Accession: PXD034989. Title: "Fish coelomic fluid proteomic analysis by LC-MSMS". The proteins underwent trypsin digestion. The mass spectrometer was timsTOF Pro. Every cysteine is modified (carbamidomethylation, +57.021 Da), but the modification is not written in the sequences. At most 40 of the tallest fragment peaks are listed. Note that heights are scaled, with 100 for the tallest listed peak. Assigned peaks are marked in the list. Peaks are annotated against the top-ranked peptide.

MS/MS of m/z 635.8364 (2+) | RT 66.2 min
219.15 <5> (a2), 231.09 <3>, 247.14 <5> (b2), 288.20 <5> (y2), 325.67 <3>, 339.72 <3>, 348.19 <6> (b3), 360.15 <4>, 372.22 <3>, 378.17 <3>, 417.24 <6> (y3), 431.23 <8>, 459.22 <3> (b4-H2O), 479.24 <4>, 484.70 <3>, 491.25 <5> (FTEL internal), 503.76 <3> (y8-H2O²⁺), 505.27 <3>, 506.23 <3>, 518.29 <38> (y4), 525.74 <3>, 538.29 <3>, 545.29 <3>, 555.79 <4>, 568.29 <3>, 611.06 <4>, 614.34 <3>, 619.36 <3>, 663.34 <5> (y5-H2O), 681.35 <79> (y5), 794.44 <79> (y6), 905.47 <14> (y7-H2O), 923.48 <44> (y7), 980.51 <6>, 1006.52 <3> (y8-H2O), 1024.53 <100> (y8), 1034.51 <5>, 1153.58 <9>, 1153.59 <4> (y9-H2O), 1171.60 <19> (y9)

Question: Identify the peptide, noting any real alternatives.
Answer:
1. VFTELYTELR	99%

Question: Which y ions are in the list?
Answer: y2, y3, y4, y5, y6, y7, y8 and y9.

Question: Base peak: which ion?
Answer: At m/z 1024.53: y8, corresponding to the last 8 residues (TELYTELR), charge 1+.

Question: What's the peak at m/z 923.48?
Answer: m/z 923.48, ion y7, the last 7 residues (ELYTELR), charge 1+.

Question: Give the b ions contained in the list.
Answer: b2 and b3.